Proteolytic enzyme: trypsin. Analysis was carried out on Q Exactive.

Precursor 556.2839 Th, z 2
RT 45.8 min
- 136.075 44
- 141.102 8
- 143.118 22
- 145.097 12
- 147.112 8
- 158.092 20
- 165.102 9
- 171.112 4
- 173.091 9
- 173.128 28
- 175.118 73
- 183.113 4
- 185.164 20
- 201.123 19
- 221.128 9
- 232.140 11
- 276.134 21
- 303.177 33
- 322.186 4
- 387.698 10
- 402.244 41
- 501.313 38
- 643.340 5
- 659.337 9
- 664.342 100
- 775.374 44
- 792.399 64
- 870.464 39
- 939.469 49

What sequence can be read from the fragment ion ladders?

In neutral form, the 2+ precursor at m/z 556.2839 has a mass of 1110.553 Da.

Reading from the C-terminal end, the y series starts at water plus a proton (19.018):
y1 175.118: +156.100 = R
y2 232.140: +57.022 = G
y3 303.177: +71.037 = A
y4 402.244: +99.067 = V
y5 501.313: +99.069 = V
y6 664.342: +163.029 = M(+31.99)
y7 792.399: +128.057 = Q
y8 939.469: +147.070 = F
From the last y ion to the intact peptide (MH+): 172.09 = maybe A + T; order not shown

So far the sequence reads [gap 172.09]FQM[Dioxidation]VVAGR, with masses in place of the unread parts.

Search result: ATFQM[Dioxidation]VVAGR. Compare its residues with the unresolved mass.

172.09 = AT (calculated 172.085)
Total: 1110.549 Da calculated, 1110.553 Da from the precursor.

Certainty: 0.90
Fragment annotation:
143.12  VA-CO internal
145.10  a2
158.09  y1-NH3
171.11  VA internal
173.09  b2
175.12  y1
232.14  y2
276.13  FQ internal
303.18  y3
402.24  y4
501.31  y5
664.34  y6
775.37  y7-NH3
792.40  y7
939.47  y8